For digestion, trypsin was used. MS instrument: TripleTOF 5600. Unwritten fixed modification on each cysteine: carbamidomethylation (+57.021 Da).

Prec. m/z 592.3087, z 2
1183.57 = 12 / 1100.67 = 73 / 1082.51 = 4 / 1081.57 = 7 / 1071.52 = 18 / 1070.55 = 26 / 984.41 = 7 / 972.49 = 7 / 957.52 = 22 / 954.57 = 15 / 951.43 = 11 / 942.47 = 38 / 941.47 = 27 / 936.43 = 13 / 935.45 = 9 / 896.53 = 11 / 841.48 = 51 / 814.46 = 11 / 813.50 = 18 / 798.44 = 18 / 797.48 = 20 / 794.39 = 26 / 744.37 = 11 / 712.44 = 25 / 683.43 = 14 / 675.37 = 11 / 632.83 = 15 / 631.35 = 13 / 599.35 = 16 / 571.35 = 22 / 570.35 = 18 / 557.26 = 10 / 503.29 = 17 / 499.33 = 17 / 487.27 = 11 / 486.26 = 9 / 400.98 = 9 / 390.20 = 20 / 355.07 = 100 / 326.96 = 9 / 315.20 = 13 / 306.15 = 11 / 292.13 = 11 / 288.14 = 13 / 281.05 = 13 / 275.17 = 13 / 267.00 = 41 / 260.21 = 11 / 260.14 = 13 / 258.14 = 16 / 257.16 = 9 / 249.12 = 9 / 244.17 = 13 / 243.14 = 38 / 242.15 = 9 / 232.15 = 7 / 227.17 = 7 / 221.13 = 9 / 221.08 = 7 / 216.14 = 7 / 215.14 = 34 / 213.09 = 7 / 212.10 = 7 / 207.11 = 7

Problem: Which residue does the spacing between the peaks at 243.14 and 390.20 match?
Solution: gap=147.06; residue=phenylalanine (F); residue mass=147.07

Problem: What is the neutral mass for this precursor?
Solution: It comes to 1182.603 Da, via (m/z − 1.00728) × 2.

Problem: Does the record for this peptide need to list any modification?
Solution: No.

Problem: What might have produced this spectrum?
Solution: IEFYQLDQK
Posterior probability: 90%

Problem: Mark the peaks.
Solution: 215.14 [a2+], 243.14 [b2+], 258.14 [y2-NH3+], 275.17 [y2+], 390.20 [b3+], 486.26 [y4-NH3+], 503.29 [y4+], 941.47 [y7+]